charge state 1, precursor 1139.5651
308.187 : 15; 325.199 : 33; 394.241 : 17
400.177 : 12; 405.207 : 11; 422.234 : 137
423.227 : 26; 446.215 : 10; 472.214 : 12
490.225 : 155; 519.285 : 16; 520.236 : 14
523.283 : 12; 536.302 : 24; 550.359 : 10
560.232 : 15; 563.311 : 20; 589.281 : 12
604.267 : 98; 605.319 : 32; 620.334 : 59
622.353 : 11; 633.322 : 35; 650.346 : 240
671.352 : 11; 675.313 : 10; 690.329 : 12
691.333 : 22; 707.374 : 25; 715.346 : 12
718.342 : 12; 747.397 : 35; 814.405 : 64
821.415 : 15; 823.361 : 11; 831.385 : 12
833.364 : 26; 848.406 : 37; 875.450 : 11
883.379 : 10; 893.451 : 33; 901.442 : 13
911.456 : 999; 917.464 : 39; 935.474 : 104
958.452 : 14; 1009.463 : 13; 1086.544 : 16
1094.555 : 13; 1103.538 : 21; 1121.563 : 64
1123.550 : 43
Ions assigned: 490.23 = y4+, 604.27 = y5+, 814.41 = y7+, 911.46 = y8+, 536.30 = b5+, 650.35 = b6+, 747.40 = b7+, 935.47 = b9+, 472.21 = y4-H2O+, 893.45 = y8-H2O+, 633.32 = b6-NH3+, 917.46 = b9-H2O+, 622.35 = a6+, 1121.56 = precursor-H2O+, 400.18 = int NPTS, 422.23 = int PPLN, 519.29 = int PPLNP, 523.28 = int PLNPT, 620.33 = int PPLNPT
Top hit: DLPPLNPTSW - confident
Modified residues: none; Calculated monoisotopic mass: 1138.5659 Da; Mass error: -7.1 ppm; Explained intensity: 79%; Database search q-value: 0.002; Source protein: Protein spinster homolog 1 (SPNS1, Q9H2V7); Protein positions: 251-260; Protein's organism: Homo sapiens; Neutral mass: 1138.558 Da

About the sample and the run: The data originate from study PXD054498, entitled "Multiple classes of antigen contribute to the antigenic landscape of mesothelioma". Source species: Homo sapiens. The sample: material: pleural effusion cells; clinical group: epithelioid malignant pleural mesothelioma; extract: HLA class I peptides (W6/32 immunoprecipitation). The peptides were measured without protease digestion. Mass spectrometer used: Bruker Daltonics timsTOF series.